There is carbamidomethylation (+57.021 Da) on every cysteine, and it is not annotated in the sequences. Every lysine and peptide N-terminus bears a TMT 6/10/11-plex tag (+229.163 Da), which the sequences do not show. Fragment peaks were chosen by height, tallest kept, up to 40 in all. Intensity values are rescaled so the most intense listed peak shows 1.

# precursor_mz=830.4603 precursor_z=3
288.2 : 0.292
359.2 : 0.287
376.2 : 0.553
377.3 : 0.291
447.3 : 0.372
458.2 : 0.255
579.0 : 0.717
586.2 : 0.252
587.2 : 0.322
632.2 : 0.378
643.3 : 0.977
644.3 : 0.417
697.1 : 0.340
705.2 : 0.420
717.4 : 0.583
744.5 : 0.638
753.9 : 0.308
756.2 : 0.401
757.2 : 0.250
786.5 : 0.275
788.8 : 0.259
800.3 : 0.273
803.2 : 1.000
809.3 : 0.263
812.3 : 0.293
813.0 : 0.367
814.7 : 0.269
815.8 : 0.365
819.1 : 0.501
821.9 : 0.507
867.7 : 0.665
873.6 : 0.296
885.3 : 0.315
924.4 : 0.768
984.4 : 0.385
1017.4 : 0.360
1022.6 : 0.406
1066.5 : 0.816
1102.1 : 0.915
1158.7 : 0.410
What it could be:
  FPVQLENVDSFVELGQVALR (high, 99%)
Molecular formula: C111[13C]4H182N27[15N]O33; Calculated monoisotopic mass: 2488.3529 Da; Intensity explained: 53%; Backbone bonds with an ion: 9 of 19
Labelled peaks:
* 288.2 = y2
* 359.2 = y3
* 458.2 = y4
* 586.2 = y5
* 643.3 = y6
* 756.2 = y7
* 885.3 = y8
* 984.4 = y9
* 717.4 = y13^2
* 803.2 = b12^2
* 867.7 = b13^2
* 924.4 = b14^2
* 1066.5 = b17^2
* 1102.1 = b18^2
* 744.5 = b11-H2O^2
* 786.5 = a5
* 644.3 = y6 M+1
* 757.2 = y7 M+1

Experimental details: The origin of the sample is Homo sapiens. Conditions of this sample: material: cells (streptavidin-enriched proximity-labeled proteins); genotype: doxycycline-inducible AT1R-APEX overexpression; extract: biotin-streptavidin enrichment; method: TMT multiplexed labeling, Orbitrap. Proteolysis was carried out with trypsin. Fragmentation: CID. Fragments were measured at unit resolution, so match them within 0.5 m/z.